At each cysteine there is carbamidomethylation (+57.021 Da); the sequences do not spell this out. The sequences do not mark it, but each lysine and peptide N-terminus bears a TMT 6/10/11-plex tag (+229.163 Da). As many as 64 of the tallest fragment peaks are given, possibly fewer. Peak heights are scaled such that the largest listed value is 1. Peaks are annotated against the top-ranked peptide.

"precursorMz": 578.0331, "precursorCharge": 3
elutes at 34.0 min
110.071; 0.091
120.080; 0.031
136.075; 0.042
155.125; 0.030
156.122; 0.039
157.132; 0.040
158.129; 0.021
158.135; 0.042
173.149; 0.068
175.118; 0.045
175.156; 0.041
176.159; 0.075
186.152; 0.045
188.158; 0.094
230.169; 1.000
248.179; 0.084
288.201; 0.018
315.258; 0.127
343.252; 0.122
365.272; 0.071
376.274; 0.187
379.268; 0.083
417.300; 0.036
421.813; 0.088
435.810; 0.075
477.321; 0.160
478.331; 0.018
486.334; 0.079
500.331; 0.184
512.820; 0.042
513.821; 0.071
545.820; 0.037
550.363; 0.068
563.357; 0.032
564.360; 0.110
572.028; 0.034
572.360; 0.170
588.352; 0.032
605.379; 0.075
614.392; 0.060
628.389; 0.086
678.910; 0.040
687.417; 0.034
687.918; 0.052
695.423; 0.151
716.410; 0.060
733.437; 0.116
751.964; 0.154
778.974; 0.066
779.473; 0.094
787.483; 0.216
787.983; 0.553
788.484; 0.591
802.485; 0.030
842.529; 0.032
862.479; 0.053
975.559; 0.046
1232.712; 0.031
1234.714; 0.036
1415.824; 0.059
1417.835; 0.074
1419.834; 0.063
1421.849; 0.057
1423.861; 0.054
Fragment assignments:
- 376.274: y1 +K
- 477.321: y2 +T
- 605.379: y3 +Q
- 733.437: y4 +Q
- 862.479: y5 +E
- 975.559: y6 +L
- 695.423: y8++ +GK
- 343.252: b1 +I
- 379.268: b3++ +GK
- 435.810: b4++ +L
- 500.331: b5++ +E
- 564.360: b6++ +Q
- 628.389: b7++ +Q
- 678.910: b8++ +T
- 588.352: y3-NH3
- 716.410: y4-NH3
- 315.258: a1
- 572.028: precursor-H2O+++
- 572.360: precursor-NH3+++
- 230.169: cleaved tag
Potential peptides: {"IGKLEQQTK": "99%"}
PTMs: only the fixed ones; Elemental formula: C69[13C]12H141N16[15N]3O21; Calculated monoisotopic mass: 1731.0863 Da; Mass error: -5.1 ppm; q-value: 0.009; Protein match: U3 small nucleolar ribonucleoprotein protein MPP10 (Mphosph10, Q810V0); Measured neutral mass: 1731.077 Da; Stretches of unproven order: G2-K3

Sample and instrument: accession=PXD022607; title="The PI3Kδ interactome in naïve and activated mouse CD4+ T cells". The sample analysed here came from Mus musculus. Experimental condition: material: CD4+ T cell blasts; extract: streptavidin affinity purification; mixed: p110δ-AviTag vs control pull-down, unstimulated vs TCR-stimulated. For digestion, trypsin was used. For these measurements the instrument was Q Exactive Plus and fragmentation was done by HCD.